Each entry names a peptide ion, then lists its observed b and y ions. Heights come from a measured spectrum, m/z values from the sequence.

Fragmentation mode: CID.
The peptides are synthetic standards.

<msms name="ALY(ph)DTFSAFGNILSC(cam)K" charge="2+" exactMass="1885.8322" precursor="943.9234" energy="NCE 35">
<productMz>307.143 394.175 428.158 469.742 507.260 543.185 620.344 622.311 644.233 730.348 734.387 791.301 851.863 878.333 908.405 938.476 949.370 1009.514 1096.546 1153.460 1243.614 1267.503 1344.662 1380.587 1459.689 1493.671 1580.703 1740.734</productMz>
<intensity>70 310 80 10 250 80 90 10 70 30 130 1000 90 120 70 110 20 310 800 40 170 70 120 180 90 300 20 20</intensity>
<ann>"y2" "y3" "b3" "y8 2+" "y4" "b4" "y5" "y11 2+" "b5" "y13 2+" "y6" "b6" "y14 2+" "b7" "y15 2+" "y8" "b8" "y9" "y10" "b10" "y11" "b11" "y12" "b12" "y13" "b13" "b14" "b15"</ann>
</msms>

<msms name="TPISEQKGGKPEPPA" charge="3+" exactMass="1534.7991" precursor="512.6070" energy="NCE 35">
<productMz>187.108 199.108 284.160 312.192 376.701 392.714 399.224 413.203 421.224 440.748 449.735 504.777 528.266 562.309 569.299 612.815 626.830 638.351 656.325 669.357 675.357 695.372 717.883 723.883 752.394 784.420</productMz>
<intensity>250 114 387 136 45 45 91 23 68 205 182 546 136 159 273 705 387 159 114 1000 591 91 523 136 296 45</intensity>
<ann>"y2" "b2" "y3" "b3" "y8 2+" "b7 2+" "b4" "y4" "b8 2+" "y9 2+" "b9 2+" "y10 2+" "b5" "b11 2+" "y11 2+" "y12 2+" "b12 2+" "y6" "b6" "y13 2+" "b13 2+" "y7" "y14 2+" "b14 2+" "y8" "b7"</ann>
</msms>

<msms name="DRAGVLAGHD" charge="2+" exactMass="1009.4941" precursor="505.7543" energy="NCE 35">
<productMz>271.104 272.135 328.125 343.172 399.162 400.194 439.236 448.241 499.262 512.246 611.315 612.346 668.336 683.383 739.373 740.405</productMz>
<intensity>120 30 100 10 100 30 610 1000 70 30 10 170 20 270 50 620</intensity>
<ann>"y2" "b2" "y3" "b3" "y4" "b4" "b9 2+" "y9 2+" "b5" "y5" "y6" "b6" "y7" "b7" "y8" "b8"</ann>
</msms>

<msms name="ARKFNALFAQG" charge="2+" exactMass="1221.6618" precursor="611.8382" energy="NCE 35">
<productMz>204.098 228.146 275.135 356.240 401.240 422.203 474.774 498.269 503.309 510.293 535.287 574.322 576.320 617.352 688.389 720.367 801.473 867.436 948.541 995.531 1019.578</productMz>
<intensity>90 30 80 60 50 110 180 30 100 400 50 1000 70 70 160 30 660 60 560 30 520</intensity>
<ann>"y2" "b2" "y3" "b3" "b7 2+" "y4" "b8 2+" "y9 2+" "b4" "b9 2+" "y5" "b10 2+" "y10 2+" "b5" "b6" "y7" "b7" "y8" "b8" "y9" "b9"</ann>
</msms>

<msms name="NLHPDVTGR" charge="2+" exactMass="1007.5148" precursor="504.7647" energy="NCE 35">
<productMz>228.134 322.672 365.193 391.201 432.257 447.743 547.283 577.273 644.336 781.395</productMz>
<intensity>10 40 330 820 60 30 40 30 1000 120</intensity>
<ann>"b2" "y6 2+" "b3" "y7 2+" "y4" "y8 2+" "y5" "b5" "y6" "y7"</ann>
</msms>

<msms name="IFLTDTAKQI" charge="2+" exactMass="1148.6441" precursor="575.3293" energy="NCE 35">
<productMz>260.160 261.160 374.244 388.255 388.711 445.753 459.293 475.292 509.782 518.787 560.340 590.318 675.367 691.366 762.403 776.415 889.499 890.498 1018.557 1036.567</productMz>
<intensity>210 700 270 170 50 160 180 160 920 150 200 80 280 70 300 570 1000 890 540 90</intensity>
<ann>"y2" "b2" "b3" "y3" "y7 2+" "b8 2+" "y4" "b4" "b9 2+" "y9 2+" "y5" "b5" "y6" "b6" "b7" "y7" "y8" "b8" "b9" "y9"</ann>
</msms>

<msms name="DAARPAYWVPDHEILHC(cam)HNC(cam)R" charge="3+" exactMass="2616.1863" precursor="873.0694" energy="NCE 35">
<productMz>335.150 373.185 414.210 442.174 449.193 466.225 498.716 511.262 515.759 555.258 564.285 582.299 586.251 619.779 621.799 688.309 690.328 745.363 746.282 754.849 794.349 811.392 843.883 883.341 931.442 936.463 936.923 996.425 1016.478 1018.454 1030.510 1053.973 1085.008 1102.499 1109.509 1127.563 1142.029 1216.068 1222.045 1238.552 1242.590 1375.611 1379.649 1490.638 1508.692 1587.690 1621.776 1734.860</productMz>
<intensity>48 12 84 96 60 36 84 12 48 145 48 48 217 60 36 699 133 217 554 711 614 663 145 650 193 108 169 446 108 72 1000 24 24 301 277 60 60 24 36 96 687 48 36 12 48 72 24 24</intensity>
<ann>"y2" "b7 2+" "b4" "y6 2+" "y3" "b8 2+" "y7 2+" "b5" "b9 2+" "y8 2+" "b10 2+" "b6" "y4" "y9 2+" "b11 2+" "y10 2+" "b12 2+" "b7" "y5" "b13 2+" "y12 2+" "b14 2+" "y13 2+" "y6" "b8" "b16 2+" "y14 2+" "y7" "b17 2+" "y15 2+" "b9" "y16 2+" "b18 2+" "y17 2+" "y8" "b10" "b19 2+" "y19 2+" "b20 2+" "y9" "b11" "y10" "b12" "y11" "b13" "y12" "b14" "b15"</ann>
</msms>

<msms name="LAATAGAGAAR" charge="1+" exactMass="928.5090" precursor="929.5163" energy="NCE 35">
<productMz>357.213 374.215 428.250 445.252 485.272 502.273 556.309 573.310 613.330 674.358 684.367 745.395 755.405 816.432</productMz>
<intensity>175 159 302 206 1000 571 762 746 286 540 556 587 524 317</intensity>
<ann>"b4" "y4" "b5" "y5" "b6" "y6" "b7" "y7" "b8" "y8" "b9" "y9" "b10" "y10"</ann>
</msms>

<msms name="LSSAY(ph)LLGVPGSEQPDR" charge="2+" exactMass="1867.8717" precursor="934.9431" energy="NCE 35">
<productMz>387.199 515.257 602.222 715.306 788.353 828.390 834.885 885.412 984.480 1041.496 1154.580 1267.664 1482.688</productMz>
<intensity>20 10 20 20 10 60 10 1000 470 150 40 20 30</intensity>
<ann>"y3" "y4" "b5" "b6" "y7" "b7" "y15 2+" "b8" "b9" "y10" "y11" "y12" "b14"</ann>
</msms>

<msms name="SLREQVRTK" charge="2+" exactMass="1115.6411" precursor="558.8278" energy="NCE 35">
<productMz>357.224 435.251 486.267 503.330 614.326 631.389 713.394 760.431</productMz>
<intensity>125 1000 500 125 125 250 125 250</intensity>
<ann>"b3" "b7 2+" "b4" "y4" "b5" "y5" "b6" "y6"</ann>
</msms>

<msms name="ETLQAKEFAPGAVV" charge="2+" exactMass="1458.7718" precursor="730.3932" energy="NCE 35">
<productMz>217.155 442.266 472.240 513.303 543.277 558.806 586.801 615.348 622.320 660.372 671.854 789.414 800.415 917.509 947.483 988.546 1018.520 1115.573 1116.605 1243.632</productMz>
<intensity>10 650 10 180 40 10 20 30 380 10 750 30 40 60 200 50 1000 10 20 90</intensity>
<ann>"y2" "y5" "b4" "y6" "b5" "y11 2+" "b11 2+" "y12 2+" "b12 2+" "y7" "b13 2+" "y8" "b7" "y9" "b8" "y10" "b9" "b10" "y11" "b12"</ann>
</msms>

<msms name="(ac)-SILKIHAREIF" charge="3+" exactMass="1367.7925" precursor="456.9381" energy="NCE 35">
<productMz>166.086 242.660 243.134 279.170 356.218 367.732 386.709 408.213 443.251 481.301 507.298 545.822 564.314 597.397 602.364 620.382 635.351 772.410 885.494</productMz>
<intensity>71 20 30 10 30 101 91 61 141 152 273 61 1000 30 242 313 162 61 40</intensity>
<ann>"y1" "b4 2+" "b2" "y2" "b3" "b6 2+" "y6 2+" "y3" "y7 2+" "b8 2+" "y8 2+" "b9 2+" "y4" "b5" "b10 2+" "y10 2+" "y5" "y6" "y7"</ann>
</msms>